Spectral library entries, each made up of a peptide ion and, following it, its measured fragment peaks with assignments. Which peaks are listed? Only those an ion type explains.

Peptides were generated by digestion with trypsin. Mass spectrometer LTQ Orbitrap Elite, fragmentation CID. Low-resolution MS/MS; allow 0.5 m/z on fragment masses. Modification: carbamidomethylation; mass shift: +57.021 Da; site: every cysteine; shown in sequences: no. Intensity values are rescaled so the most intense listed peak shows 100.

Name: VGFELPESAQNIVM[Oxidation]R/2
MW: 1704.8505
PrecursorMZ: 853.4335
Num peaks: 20
415.19 3 b4-H2O
421.23 3 y3
433.25 3 b4
534.32 3 y4
546.26 9 b5
580.80 8 y10^2
637.34 5 y11^2
648.32 5 y5
772.27 2 b7
776.39 7 y6
930.51 2 b9
934.47 8 y8
1058.54 2 b10
1063.47 4 y9
1142.53 2 y10-H2O
1143.63 3 y10-NH3
1160.60 100 y10
1161.61 2 y10 iso1
1273.65 7 y11
1285.61 3 b12
Assignment confidence: very strong, 99%

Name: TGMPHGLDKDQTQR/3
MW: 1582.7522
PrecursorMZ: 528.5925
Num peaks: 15
400.06 14 y10^3
426.38 12 y11-H2O^3
432.33 25 y11^3
445.82 2 y7^2
476.02 6 y12^3
495.18 4 y13^3
502.26 2 y8^2
530.98 6 y9^2
532.27 6 y4
599.51 15 y10^2
639.09 18 y11-H2O^2
648.03 100 y11^2
713.60 9 y12^2
742.05 11 y13^2
1060.62 3 y9
Assignment confidence: very strong, 99%

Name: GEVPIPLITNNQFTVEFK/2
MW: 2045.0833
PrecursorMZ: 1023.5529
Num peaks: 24
383.12 2 b4
405.21 2 y3-H2O
423.17 6 y3
468.30 2 a5
496.23 7 b5
497.26 2 b5 iso1
522.33 3 y4
623.30 3 y5
706.47 2 b7
770.40 6 y6
776.23 100 y13^2
819.52 6 b8
820.60 3 b8 iso1
832.68 2 y14^2
881.32 81 y15^2
930.82 11 y16^2
1126.59 8 y9
1127.60 5 y9 iso1
1209.61 1 y10-H2O
1227.61 25 y10
1228.62 19 y10 iso1
1340.64 11 y11
1341.79 8 y11 iso1
1550.89 26 y13
Assignment confidence: very strong, 99%